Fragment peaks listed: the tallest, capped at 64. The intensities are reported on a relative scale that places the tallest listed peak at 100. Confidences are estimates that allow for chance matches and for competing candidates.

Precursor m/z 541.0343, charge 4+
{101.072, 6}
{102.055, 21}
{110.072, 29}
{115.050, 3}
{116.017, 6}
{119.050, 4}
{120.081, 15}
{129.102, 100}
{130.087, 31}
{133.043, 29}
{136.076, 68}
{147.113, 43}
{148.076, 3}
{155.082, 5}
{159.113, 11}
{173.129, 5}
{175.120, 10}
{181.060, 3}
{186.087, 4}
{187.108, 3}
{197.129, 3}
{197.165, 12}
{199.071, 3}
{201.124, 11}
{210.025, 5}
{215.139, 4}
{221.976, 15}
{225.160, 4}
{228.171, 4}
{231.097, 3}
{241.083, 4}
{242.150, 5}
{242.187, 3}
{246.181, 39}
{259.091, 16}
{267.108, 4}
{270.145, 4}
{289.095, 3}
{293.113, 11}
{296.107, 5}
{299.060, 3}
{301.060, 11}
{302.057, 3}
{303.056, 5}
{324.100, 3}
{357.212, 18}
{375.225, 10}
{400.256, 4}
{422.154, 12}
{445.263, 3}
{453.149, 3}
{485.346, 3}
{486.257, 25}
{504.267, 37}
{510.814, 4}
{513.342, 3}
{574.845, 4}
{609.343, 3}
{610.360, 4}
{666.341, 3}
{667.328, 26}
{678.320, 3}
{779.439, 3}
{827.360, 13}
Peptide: KLTGIKHELQANC(+57.02)YEEVK via the M+1 peak
Certainty: fairly high, 90%
Cleavages seen: 12 of 17 | Species: Homo sapiens | Precursor neutral mass: 2160.108 Da (M+1 peak)
Peak annotations: 101.07 immonium Q, 102.06 immonium E, 110.07 immonium H, 129.10 y1-H2O, 130.09 y1-NH3, 133.04 immonium C(cam), 136.08 immonium Y, 147.11 y1, 186.09 internal-AN, 197.13 internal-LT-H2O, 215.14 internal-LT, 225.16 b2-NH3, 228.17 y2-H2O, 231.10 internal-EE-CO, 241.08 internal-EE-H2O, 242.15 internal-LQ, 242.19 b2, 246.18 y2, 259.09 internal-EE, 267.11 internal-HE, 293.11 internal-YE, 296.11 internal-C(+57.02)Y-CO, 324.10 internal-C(+57.02)Y, 357.21 y3-H2O, 375.23 y3, 400.26 b4, 422.15 internal-YEE, 445.26 b12+++, 485.35 a5, 486.26 y4-H2O, 504.27 y4, 510.81 b9++, 513.34 b5, 574.85 b10++, 610.36 b11++, 667.33 y5, 827.36 y6

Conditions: Origin (species): Homo sapiens. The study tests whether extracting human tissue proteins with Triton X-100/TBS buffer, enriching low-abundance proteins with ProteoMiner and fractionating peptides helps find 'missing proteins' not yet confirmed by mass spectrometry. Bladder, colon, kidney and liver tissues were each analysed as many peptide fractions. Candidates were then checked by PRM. Sample details: material: colon tissue; method: LC-MS/MS, Q Exactive HF. Peptides were generated by digestion with trypsin. Fragmentation = HCD.